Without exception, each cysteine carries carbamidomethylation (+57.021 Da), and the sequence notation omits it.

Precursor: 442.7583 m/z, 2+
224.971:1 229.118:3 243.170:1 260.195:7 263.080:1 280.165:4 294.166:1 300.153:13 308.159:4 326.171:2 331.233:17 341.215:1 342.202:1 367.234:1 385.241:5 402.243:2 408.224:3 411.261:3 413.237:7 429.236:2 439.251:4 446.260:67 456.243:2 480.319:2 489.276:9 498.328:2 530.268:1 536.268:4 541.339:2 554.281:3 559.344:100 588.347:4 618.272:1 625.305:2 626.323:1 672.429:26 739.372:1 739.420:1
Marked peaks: 260.195 y2; 331.233 y3; 446.260 y4; 559.344 y5; 672.429 y6; 326.171 b3; 439.251 b4; 554.281 b5; 243.170 y2-NH3; 429.236 y4-NH3; 541.339 y5-H2O; 308.159 b3-H2O; 536.268 b5-H2O; 411.261 a4; 229.118 LD internal; 300.153 LDA internal; 342.202 LLD internal; 413.237 LLDA internal
Shortlist: {"(-18.01)-ETLLDAIK": "leaning, 70%"}

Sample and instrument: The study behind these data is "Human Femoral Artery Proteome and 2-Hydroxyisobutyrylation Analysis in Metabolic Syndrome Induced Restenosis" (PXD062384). The analysed material came from Homo sapiens. Digested with trypsin. Data acquired on timsTOF Pro. Fragment peaks have been charge-reduced to 1+ wherever their charge could be determined.